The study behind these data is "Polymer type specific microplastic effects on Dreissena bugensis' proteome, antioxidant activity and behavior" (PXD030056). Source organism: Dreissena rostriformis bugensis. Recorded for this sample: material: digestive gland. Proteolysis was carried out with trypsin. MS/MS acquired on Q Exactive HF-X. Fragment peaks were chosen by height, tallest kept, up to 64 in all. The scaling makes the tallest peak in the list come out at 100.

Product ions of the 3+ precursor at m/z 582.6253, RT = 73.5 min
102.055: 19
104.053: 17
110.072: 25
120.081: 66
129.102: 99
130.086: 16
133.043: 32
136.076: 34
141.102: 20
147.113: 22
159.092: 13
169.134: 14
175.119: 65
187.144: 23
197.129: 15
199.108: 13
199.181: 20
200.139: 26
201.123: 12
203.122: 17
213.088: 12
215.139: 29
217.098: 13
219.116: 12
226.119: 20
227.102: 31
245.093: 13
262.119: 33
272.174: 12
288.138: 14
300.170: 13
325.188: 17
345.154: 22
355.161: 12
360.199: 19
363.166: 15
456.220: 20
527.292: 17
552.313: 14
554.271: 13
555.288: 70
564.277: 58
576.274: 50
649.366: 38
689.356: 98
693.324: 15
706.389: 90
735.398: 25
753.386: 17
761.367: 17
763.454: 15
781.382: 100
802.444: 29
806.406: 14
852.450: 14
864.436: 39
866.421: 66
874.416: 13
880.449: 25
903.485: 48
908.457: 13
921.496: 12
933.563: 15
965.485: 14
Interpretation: RPDSVPEVC[Carbamidomethyl]GPTLYR
P(correct): 0.99
Other possibilities: none found
Modifications: carbamidomethylation on C9 | Mass error: -1.5 ppm | Backbone bonds with an ion: 8 of 14 | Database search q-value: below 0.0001
Assignments: 102.055 (E immonium) | 133.043 (C(cam) immonium) | 136.076 (Y immonium) | 175.119 (y1) | 325.188 (y5++) | 456.220 (b4) | 527.292 (a5) | 552.313 (y4) | 555.288 (b5) | 649.366 (y5) | 706.389 (y6) | 753.386 (a7) | 781.382 (b7) | 866.421 (y7) | 880.449 (b8) | 965.485 (y8)